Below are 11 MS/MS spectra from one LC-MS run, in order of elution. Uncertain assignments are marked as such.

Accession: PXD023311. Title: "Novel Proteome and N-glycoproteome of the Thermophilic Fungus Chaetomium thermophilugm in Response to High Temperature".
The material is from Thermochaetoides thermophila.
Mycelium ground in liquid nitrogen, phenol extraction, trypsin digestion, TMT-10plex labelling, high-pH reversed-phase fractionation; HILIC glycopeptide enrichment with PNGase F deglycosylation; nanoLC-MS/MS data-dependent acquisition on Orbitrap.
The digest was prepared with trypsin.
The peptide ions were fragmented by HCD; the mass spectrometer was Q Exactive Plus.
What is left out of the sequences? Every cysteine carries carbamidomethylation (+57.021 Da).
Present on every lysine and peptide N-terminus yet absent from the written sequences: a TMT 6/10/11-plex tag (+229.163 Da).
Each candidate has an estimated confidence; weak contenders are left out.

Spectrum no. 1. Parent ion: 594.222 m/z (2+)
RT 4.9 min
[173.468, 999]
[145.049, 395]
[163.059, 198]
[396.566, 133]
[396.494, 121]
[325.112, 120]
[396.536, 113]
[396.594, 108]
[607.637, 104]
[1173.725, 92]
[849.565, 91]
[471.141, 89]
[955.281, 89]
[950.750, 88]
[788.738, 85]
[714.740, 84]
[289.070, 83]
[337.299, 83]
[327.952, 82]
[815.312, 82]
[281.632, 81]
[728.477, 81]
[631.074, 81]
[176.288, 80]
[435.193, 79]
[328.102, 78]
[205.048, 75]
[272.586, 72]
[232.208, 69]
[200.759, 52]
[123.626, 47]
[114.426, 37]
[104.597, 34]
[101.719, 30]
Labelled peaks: no ion series assigned
Possible peptides: no peptide assigned

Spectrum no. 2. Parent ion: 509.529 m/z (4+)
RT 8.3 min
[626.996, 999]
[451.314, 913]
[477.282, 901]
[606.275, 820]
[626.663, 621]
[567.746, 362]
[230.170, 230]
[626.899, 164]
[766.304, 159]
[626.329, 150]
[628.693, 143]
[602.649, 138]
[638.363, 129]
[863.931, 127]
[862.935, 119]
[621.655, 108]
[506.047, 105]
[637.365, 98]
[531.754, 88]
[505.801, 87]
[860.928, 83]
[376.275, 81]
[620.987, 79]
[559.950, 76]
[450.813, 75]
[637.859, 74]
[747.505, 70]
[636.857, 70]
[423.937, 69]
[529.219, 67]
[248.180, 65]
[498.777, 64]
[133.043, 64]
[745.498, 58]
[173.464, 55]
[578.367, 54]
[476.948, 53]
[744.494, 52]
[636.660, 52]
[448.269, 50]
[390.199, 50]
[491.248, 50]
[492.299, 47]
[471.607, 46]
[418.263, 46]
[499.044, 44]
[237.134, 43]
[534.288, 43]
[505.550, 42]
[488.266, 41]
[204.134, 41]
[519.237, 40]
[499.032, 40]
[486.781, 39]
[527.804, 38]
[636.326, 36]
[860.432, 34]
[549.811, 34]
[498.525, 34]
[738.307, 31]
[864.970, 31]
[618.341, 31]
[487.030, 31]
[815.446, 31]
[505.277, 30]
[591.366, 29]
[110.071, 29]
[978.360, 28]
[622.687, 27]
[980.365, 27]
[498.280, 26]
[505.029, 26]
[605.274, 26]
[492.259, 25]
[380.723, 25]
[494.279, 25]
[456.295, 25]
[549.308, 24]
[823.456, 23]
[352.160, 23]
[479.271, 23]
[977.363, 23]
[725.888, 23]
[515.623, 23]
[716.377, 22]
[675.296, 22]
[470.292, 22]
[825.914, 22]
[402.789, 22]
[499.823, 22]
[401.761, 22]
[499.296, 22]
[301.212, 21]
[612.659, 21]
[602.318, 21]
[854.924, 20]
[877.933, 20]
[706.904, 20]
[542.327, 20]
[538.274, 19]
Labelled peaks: 376.275: y1, 402.789: y3^2+, 451.314: y4^2+, 301.212: y4^3+, 423.937: y7^3+, 477.282: y8^3+, 515.623: y9^3+, 823.456: y10^2+, 549.308: y10^3+, 390.199: b1, 491.248: b2, 606.275: b3, 766.304: b4, 567.746: b7^2+, 499.823: y5-H2O^2+, 578.367: y6-NH3^2+, 706.904: y8-NH3^2+, 738.307: a4, 505.029: parent-H2O^4+, 505.277: parent-NH3^4+, 529.219: int. DCPR, 133.043: Imm-C(cam), 230.170: intact tag
Possible peptides:
1) CTDCPRDPAKK (fairly confident)

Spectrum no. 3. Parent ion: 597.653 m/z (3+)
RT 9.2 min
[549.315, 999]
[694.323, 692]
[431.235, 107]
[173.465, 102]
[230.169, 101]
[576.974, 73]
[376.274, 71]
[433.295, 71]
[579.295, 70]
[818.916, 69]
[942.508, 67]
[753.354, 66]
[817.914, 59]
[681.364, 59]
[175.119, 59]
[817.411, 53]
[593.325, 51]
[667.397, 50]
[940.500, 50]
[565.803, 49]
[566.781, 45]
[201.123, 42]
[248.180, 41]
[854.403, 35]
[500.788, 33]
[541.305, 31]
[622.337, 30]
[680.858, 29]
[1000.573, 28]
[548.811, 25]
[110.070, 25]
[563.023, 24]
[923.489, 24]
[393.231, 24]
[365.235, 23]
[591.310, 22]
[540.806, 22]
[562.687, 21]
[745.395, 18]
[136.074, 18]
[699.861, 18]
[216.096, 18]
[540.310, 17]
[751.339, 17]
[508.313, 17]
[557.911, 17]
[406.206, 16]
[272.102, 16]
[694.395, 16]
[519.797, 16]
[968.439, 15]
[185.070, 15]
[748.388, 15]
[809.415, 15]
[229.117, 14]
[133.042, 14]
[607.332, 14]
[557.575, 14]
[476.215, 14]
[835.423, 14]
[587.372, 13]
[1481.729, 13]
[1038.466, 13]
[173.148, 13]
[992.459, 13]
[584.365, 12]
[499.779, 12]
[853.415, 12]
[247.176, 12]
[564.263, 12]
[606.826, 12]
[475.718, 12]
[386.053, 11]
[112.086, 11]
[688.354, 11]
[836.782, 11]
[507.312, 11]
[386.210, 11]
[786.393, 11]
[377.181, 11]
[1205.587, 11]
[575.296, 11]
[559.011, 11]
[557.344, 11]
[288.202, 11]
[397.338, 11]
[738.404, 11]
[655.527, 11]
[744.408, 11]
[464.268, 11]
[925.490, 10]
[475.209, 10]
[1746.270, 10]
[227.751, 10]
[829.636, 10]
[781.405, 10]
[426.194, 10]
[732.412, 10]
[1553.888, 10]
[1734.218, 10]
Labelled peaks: 175.119: y1, 431.235: y3, 1000.573: y6, 500.788: y6^2+, 549.315: y7^2+, 606.826: y8^2+, 699.861: y10^2+, 393.231: b1, 464.268: b2, 579.295: b3, 694.323: b4, 680.858: b8^2+, 540.310: y7-H2O^2+, 540.806: y7-NH3^2+, 365.235: a1, 667.397: int. DPPK, 112.086: Imm-R-NH3, 136.074: Imm-Y, 230.169: intact tag, 607.332: y8^2+ isotope
Possible peptides:
1) YADDPPKDQQR (fairly confident)

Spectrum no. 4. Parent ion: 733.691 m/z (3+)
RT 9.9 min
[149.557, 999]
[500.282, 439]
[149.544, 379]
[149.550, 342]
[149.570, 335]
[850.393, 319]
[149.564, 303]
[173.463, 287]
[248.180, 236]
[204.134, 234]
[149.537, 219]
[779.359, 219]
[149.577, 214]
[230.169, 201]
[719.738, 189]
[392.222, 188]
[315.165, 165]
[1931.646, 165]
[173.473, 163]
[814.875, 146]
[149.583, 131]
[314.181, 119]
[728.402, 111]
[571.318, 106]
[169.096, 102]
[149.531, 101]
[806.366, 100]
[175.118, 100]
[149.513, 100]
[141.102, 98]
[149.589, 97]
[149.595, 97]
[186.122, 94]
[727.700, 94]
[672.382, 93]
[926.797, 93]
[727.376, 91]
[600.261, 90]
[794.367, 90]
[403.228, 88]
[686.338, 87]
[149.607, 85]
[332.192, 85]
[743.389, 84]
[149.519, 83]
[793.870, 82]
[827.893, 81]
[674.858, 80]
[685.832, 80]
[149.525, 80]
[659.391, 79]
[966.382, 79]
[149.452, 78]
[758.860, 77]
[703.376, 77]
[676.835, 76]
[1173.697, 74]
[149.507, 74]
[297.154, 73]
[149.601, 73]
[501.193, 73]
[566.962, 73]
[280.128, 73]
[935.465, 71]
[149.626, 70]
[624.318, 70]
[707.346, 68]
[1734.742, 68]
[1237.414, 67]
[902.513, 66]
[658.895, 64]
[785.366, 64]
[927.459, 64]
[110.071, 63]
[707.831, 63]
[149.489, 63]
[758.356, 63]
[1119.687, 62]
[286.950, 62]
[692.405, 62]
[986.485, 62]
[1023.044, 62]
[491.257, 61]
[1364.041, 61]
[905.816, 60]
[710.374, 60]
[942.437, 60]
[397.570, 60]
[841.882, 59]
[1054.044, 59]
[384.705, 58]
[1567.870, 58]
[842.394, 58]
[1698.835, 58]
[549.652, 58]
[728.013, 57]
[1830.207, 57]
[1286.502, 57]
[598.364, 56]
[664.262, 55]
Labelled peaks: no ion series assigned
Possible peptides: unidentified

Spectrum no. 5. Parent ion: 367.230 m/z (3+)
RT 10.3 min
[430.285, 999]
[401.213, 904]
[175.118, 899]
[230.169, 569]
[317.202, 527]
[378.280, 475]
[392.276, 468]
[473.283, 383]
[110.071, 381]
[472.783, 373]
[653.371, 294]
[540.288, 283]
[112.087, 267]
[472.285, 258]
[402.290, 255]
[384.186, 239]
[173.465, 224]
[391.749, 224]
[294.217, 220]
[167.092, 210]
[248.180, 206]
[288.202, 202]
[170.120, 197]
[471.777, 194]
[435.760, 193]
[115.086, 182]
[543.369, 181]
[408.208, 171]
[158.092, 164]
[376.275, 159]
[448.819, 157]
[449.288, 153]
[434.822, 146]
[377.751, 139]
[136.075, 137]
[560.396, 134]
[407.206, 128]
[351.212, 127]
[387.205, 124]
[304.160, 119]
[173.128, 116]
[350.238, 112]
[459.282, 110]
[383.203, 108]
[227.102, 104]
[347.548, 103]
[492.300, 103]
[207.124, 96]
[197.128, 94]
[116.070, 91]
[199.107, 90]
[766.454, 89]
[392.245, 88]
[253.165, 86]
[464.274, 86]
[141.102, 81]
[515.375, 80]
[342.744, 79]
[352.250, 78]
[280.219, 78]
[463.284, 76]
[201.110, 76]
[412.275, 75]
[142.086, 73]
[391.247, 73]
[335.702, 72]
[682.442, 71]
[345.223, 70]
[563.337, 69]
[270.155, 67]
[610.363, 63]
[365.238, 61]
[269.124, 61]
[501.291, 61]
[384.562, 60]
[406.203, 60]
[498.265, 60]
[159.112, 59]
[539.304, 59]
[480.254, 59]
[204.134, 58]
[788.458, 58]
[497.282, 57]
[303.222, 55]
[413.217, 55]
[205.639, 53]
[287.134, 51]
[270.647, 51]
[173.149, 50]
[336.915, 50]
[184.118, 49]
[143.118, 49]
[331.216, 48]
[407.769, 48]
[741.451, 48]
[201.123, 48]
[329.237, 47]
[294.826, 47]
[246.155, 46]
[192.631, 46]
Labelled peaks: 175.118: y1, 304.160: y2, 401.213: y3, 201.110: y3^2+, 335.702: y5^2+, 392.245: y6^2+, 317.202: b1, 430.285: b2, 543.369: b3, 350.238: b4^2+, 463.284: b6^2+, 158.092: y1-NH3, 287.134: y2-NH3, 383.203: y3-H2O, 384.186: y3-NH3, 539.304: y4-H2O, 540.288: y4-NH3, 270.155: y4-H2O^2+, 270.647: y4-NH3^2+, 653.371: y5-NH3, 766.454: y6-NH3, 412.275: b2-H2O, 682.442: b4-NH3, 402.290: a2, 515.375: a3, 112.087: Imm-R-NH3, 230.169: intact tag
Possible peptides:
1) SLIRPER (fairly confident)

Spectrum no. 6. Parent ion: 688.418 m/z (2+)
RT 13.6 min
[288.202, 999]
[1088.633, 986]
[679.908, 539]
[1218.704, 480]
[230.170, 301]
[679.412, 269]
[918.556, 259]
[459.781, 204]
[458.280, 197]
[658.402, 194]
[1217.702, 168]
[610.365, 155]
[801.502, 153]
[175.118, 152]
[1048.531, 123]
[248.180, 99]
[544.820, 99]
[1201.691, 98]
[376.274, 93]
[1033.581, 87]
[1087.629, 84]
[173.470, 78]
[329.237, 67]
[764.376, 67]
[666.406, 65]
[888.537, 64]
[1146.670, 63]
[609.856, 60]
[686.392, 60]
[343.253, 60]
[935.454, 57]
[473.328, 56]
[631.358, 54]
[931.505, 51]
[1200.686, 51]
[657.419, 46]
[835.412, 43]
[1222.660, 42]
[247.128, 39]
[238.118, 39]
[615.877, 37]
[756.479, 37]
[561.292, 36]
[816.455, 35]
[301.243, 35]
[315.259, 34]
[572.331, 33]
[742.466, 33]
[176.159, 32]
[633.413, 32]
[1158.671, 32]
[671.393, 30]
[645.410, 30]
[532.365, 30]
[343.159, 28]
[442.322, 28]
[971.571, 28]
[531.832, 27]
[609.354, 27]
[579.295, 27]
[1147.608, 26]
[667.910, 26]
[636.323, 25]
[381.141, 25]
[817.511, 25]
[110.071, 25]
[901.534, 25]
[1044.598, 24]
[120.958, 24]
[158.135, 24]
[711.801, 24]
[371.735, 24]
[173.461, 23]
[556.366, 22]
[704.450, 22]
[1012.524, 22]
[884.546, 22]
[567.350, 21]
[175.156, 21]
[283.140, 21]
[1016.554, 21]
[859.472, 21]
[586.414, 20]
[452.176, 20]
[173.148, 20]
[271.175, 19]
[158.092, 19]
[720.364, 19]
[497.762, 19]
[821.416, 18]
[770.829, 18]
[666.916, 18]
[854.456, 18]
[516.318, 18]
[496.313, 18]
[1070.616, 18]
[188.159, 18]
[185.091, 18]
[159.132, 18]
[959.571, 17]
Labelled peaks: 175.118: y1, 288.202: y2, 817.511: y5, 918.556: y6, 459.781: y6^2+, 1033.581: y7, 343.253: b1, 458.280: b2, 1088.633: b6, 544.820: b6^2+, 158.092: y1-NH3, 271.175: y2-NH3, 901.534: y6-NH3, 1016.554: y7-NH3, 1070.616: b6-H2O, 315.259: a1, 679.412: parent-H2O^2+, 679.908: parent-NH3^2+, 631.358: int. DTGK, 230.170: intact tag
Possible peptides:
1) LDTGKDLR (tentative)

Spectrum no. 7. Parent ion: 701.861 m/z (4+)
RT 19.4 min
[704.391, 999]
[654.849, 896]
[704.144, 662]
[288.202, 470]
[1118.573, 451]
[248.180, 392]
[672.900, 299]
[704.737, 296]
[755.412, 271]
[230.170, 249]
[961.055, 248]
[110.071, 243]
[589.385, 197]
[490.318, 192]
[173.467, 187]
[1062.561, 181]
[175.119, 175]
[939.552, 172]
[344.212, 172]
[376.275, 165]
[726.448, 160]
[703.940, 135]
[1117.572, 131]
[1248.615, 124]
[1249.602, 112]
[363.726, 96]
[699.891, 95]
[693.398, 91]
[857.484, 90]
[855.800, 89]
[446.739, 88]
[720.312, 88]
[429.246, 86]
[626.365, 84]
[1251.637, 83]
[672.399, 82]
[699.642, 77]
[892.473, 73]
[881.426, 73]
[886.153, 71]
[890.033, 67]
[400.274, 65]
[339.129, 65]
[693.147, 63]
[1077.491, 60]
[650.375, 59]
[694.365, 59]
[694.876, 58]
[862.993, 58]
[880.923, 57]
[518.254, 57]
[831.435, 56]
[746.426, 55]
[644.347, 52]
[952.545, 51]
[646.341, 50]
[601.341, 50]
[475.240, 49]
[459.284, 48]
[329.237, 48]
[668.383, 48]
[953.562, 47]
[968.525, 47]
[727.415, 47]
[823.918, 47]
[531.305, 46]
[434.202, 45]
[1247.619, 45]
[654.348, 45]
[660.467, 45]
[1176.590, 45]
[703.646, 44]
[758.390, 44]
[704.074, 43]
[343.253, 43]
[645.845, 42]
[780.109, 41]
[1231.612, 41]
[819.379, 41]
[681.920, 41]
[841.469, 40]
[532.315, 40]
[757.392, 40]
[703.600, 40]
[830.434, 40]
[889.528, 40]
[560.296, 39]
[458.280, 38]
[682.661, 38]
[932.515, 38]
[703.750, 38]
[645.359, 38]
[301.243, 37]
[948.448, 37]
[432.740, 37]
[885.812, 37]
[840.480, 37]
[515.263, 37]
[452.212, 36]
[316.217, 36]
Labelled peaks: no ion series assigned
Possible peptides: unknown

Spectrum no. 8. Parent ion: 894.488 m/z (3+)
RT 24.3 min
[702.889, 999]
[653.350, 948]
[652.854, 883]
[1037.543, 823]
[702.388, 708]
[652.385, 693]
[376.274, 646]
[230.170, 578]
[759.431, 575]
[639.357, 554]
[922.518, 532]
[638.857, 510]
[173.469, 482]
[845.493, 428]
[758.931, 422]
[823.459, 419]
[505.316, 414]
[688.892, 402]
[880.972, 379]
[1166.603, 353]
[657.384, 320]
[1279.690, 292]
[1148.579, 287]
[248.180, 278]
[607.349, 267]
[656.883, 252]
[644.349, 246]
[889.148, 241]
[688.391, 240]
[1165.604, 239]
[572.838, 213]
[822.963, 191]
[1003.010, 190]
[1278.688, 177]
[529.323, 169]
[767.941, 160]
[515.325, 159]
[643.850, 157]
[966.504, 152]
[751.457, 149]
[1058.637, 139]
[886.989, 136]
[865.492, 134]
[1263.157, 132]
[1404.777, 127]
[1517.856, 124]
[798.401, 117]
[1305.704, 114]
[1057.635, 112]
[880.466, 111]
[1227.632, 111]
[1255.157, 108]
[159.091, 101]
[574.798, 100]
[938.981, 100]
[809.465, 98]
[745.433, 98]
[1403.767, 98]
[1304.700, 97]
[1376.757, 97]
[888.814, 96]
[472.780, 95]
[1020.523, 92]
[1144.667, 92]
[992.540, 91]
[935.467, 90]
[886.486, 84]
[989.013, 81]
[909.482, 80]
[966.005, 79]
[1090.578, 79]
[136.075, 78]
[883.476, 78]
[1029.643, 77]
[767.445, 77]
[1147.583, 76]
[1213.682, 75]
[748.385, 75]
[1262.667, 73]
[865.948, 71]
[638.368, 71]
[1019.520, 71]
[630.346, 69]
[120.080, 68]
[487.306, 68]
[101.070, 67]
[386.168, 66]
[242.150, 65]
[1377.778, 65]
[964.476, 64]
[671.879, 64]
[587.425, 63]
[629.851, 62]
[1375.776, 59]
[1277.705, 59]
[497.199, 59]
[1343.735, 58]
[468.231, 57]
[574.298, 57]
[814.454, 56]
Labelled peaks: 376.274: y1, 505.316: y2, 652.385: y3, 751.457: y4, 865.492: y5, 922.518: y6, 1037.543: y7, 1165.604: y8, 1278.688: y9, 587.425: b1, 472.780: b6^2+, 1057.635: b7, 529.323: b7^2+, 1144.667: b8, 572.838: b8^2+, 1304.700: b9, 652.854: b9^2+, 1403.767: b10, 702.388: b10^2+, 758.931: b11^2+, 822.963: b12^2+, 880.466: b13^2+, 966.005: b15^2+, 487.306: y2-H2O, 1020.523: y7-NH3, 1147.583: y8-H2O, 1148.579: y8-NH3, 574.298: y8-H2O^2+, 643.850: b9-H2O^2+, 1029.643: a7, 1375.776: a10, 888.814: parent-NH3^3+, 242.150: int. LQ, 386.168: int. DGNV, 101.070: Imm-Q, 120.080: Imm-F, 230.170: intact tag, 644.349: b9-H2O^2+ isotope, 653.350: b9^2+ isotope, 702.889: b10^2+ isotope, 759.431: b11^2+ isotope, 889.148: parent-NH3^3+ isotope, 966.504: b15^2+ isotope, 1058.637: b7 isotope, 1305.704: b9 isotope, 1404.777: b10 isotope
Possible peptides:
1) KEGGGGISCVLQDGNVFEK (confident)

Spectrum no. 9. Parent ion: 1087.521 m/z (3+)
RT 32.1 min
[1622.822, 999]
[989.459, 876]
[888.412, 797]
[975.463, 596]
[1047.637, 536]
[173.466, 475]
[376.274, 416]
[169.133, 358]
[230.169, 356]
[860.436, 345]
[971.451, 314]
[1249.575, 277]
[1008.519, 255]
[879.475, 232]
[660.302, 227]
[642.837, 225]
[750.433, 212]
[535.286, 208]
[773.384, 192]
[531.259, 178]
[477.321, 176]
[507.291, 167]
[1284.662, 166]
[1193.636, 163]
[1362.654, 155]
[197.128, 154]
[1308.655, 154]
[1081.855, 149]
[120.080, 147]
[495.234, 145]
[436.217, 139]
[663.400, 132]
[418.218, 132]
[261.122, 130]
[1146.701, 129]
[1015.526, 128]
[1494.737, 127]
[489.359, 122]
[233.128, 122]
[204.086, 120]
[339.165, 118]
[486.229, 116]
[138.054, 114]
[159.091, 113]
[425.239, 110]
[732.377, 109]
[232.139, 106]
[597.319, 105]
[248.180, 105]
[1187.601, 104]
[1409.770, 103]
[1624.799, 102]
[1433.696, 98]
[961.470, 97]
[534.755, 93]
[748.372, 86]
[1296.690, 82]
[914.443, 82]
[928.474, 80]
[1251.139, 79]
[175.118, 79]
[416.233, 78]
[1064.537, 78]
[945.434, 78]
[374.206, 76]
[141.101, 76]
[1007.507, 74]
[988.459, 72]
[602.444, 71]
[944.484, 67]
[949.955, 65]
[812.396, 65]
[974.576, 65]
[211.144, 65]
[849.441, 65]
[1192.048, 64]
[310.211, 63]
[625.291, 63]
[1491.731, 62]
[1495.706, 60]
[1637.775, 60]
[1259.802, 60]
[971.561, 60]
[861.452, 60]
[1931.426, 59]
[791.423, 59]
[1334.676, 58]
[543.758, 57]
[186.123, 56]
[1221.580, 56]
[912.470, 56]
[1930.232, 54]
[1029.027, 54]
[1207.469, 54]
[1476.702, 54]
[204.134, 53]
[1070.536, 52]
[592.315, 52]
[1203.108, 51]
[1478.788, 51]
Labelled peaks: no ion series assigned
Possible peptides: unidentified

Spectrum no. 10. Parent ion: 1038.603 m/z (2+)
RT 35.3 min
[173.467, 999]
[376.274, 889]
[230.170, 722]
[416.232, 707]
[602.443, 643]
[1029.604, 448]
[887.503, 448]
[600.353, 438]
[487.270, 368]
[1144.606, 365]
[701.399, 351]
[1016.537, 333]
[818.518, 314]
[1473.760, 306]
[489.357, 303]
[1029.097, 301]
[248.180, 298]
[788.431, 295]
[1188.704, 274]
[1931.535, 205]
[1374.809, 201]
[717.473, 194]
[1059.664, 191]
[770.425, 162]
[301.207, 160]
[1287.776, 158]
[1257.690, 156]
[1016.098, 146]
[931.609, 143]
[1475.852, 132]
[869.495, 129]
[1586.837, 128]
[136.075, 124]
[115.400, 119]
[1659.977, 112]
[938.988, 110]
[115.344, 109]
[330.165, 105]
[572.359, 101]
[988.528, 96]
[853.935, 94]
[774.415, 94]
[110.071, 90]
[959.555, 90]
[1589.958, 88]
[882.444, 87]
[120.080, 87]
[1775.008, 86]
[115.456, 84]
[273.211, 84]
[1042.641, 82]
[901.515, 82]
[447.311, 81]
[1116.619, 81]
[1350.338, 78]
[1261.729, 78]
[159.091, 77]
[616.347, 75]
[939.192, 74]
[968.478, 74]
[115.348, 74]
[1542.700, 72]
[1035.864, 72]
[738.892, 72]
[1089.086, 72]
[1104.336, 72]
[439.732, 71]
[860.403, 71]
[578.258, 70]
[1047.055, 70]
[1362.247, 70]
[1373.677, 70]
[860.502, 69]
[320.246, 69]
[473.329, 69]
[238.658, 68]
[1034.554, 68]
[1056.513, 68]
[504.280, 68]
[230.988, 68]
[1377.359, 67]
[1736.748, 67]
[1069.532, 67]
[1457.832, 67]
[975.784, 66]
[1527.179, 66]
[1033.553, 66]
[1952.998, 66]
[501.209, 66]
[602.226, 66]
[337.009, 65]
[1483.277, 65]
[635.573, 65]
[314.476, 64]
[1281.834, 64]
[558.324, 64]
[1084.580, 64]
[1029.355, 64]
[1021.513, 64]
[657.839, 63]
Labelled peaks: no ion series assigned
Possible peptides: unidentified

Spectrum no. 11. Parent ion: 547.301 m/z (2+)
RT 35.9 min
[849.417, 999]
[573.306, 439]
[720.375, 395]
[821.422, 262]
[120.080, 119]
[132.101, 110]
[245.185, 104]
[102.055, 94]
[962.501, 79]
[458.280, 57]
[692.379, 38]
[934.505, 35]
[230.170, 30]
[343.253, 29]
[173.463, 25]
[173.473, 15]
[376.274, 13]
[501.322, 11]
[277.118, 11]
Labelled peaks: 132.101: y1, 245.185: y2, 343.253: b1, 458.280: b2, 573.306: b3, 720.375: b4, 849.417: b5, 962.501: b6, 692.379: a4, 821.422: a5, 934.505: a6, 277.118: int. FE, 102.055: Imm-E, 120.080: Imm-F, 230.170: intact tag
Possible peptides:
1) LDDFELL (fairly confident)